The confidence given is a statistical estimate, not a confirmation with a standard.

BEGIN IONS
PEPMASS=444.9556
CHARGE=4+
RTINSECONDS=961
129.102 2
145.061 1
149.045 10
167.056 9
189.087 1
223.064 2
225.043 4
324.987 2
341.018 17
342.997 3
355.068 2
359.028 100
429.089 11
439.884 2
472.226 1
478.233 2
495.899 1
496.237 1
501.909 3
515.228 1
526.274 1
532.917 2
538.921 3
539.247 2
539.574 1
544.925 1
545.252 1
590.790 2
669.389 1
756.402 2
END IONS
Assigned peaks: 145.061 b2; 439.884 y12+++; 478.233 y13+++; 501.909 y14+++; 526.274 y10++; 544.925 y15+++; 545.252 y15+++ 13C; 590.790 y11++; 669.389 y6; 756.402 y7
ID: GSEADHEGTHSTKRGHA (strong, 90%)
Precursor mass error: -0.1 ppm
Share of listed intensity explained: 8%
Bond coverage: 8 of 16
Protein match: Fibrinogen alpha chain (FGA, P02671)
Organism: Homo sapiens
Precursor neutral mass: 1775.793 Da

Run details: In terms of species, the sample is from Homo sapiens. Healthy donors gave serum before a meal and 3, 5, 7 and 9 h after a meal to follow how microbiota-derived (non-human) peptides in the bloodstream change over time after food intake. Serum peptidomes were searched against a combined human and human-microbiota protein database. The peptides under study were measured in the absence of a protease digestion step. Data acquired on Q Exactive HF.